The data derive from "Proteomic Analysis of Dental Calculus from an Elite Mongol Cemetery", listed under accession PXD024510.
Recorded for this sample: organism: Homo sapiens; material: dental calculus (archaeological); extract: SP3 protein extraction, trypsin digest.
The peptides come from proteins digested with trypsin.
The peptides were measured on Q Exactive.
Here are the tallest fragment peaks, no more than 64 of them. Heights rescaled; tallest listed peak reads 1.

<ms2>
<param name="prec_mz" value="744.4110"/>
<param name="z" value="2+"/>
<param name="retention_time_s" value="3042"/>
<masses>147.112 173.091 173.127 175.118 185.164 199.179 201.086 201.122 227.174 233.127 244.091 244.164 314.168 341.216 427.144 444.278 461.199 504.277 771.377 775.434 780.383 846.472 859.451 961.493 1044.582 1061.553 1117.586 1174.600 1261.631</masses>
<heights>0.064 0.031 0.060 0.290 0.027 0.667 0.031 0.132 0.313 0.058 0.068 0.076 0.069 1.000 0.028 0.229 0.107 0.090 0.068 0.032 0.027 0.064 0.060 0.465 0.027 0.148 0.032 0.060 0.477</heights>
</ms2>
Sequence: ILSGGVDSAALYPPK
Match confidence: 70%
Could also be: ILSGGVDASALYPPK, probability 20%
The evidence is split between these peptides.
Neutral mass: 1486.807 Da
Fragment assignments for the leading candidate:
147.112	y1
244.164	y2
341.216	y3
504.277	y4
846.472	y8
961.493	y9
1117.586	y11
1174.600	y12
1261.631	y13
227.174	b2
199.179	a2
173.127	internal-LS-CO
201.122	internal-LS